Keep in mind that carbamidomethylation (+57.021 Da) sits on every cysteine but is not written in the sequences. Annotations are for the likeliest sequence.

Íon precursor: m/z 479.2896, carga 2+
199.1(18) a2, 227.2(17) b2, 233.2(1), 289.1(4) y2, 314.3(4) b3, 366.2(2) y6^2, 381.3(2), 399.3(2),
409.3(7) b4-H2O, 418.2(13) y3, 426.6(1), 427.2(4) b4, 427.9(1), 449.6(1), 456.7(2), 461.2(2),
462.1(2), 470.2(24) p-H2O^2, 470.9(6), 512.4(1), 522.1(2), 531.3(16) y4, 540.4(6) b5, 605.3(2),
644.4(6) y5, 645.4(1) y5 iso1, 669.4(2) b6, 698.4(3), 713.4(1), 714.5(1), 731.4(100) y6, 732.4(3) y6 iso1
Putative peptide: LISLLENR
Confidence in the match: 0.99
PTMs: none
Chemical formula: C42H76N12O13
Calculated monoisotopic mass: 956.5655 Da
Error: -0.9 ppm
Backbone bonds with an ion: 5 of 7
Protein's organism: Staphylococcus aureus
Peptide ends: one end was not made by the enzyme

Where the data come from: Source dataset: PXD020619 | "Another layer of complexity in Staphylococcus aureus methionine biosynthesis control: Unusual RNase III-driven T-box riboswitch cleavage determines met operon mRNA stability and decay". The sample was obtained from Staphylococcus aureus subsp. aureus str. Newman. The sample: strain: Newman; material: cells; medium: chemically defined medium without methionine; treatment: methionine addition after methionine deprivation; dose: 10 mM methionine; time: 240 min after methionine addition; method: Orbitrap Elite, label-free. enzyme=trypsin. Peptides were fragmented with CID. MS2 resolution: low (0.5 m/z tolerance).